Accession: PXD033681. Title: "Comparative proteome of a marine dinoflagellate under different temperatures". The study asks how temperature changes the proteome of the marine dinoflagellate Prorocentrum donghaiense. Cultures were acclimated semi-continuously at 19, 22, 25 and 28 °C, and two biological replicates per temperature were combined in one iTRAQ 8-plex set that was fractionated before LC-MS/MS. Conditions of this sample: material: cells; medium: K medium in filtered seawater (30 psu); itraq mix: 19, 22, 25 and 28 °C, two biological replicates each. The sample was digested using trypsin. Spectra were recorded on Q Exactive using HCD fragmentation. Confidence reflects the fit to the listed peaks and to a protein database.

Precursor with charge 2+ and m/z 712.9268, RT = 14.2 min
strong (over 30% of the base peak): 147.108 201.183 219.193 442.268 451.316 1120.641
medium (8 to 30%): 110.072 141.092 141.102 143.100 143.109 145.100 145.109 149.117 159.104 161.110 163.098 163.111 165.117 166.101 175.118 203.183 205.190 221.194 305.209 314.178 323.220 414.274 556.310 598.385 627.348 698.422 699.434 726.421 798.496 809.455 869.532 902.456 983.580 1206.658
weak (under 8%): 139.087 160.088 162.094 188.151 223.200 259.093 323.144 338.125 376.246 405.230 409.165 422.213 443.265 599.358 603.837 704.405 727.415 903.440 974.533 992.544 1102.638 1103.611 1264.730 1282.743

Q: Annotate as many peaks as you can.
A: y1 +K[+304.2054] (451.316), y2 +F (598.385), y3 +T (699.434), y4 +V (798.496), y5 +A (869.532), y6 +N (983.580), b1 +[+304.2054]-H (442.268), b2 +N (556.310), b3 +A (627.348), b4 +V (726.421), b6 +TF (974.533), b5-H2O (809.455), b5-H2O^2 (405.230), a1 (414.274), a3 (599.358), a4 (698.422), prec-NH3^2 (704.405), Imm-H (110.072), cleaved tag (305.209)

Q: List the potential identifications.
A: {"[+304.2054]-HNAVTFK[+304.2054]": "confident, 99%"}

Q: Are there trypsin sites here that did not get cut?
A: The peptide contains none.

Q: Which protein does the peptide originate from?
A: Uncharacterized protein (PCOR1329_LOCUS5462, A0ABN9PS39, Prorocentrum cordatum), residues 388 to 394.

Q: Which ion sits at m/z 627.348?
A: m/z 627.348 is b3: the first 3 residues (HNA), charge 1+.

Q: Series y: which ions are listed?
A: y1, y2, y3, y4, y5 and y6.